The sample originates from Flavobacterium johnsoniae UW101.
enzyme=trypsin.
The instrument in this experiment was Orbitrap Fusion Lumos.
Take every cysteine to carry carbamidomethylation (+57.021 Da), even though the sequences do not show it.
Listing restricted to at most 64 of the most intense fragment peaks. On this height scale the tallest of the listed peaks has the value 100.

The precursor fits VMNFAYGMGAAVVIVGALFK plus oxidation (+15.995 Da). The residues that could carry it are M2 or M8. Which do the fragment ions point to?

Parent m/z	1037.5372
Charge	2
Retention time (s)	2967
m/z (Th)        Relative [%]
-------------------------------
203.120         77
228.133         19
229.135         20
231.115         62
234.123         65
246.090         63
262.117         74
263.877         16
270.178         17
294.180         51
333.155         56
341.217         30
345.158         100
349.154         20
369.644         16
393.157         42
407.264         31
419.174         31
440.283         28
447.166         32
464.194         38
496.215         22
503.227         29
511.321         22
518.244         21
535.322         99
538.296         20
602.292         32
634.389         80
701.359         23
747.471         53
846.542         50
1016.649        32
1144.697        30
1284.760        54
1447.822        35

The site is M8, and the peptide is written VMNFAYGM[Oxidation]GAAVVIVGALFK. The fragment evidence, b2 at 231.115 and b3 at 345.158, agrees with M8 but not with M2.

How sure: 0.99
Peak labels: y2 +FK (294.180); y3 +L (407.264); y5 +GA (535.322); y6 +V (634.389); y7 +I (747.471); y8 +V (846.542); y10 +AV (1016.649); y12 +GA (1144.697); b2 +VM (231.115); b3 +N (345.158); y14-CH4SO (1284.760); y15-CH4SO (1447.822); a2 (203.120); int VGA (228.133); int NF-CO (234.123); int MN (246.090); int NF (262.117); int AVV (270.178); int NFA (333.155); int AAVV (341.217); int MNF (393.157); int MNFA (464.194); int NFAY (496.215)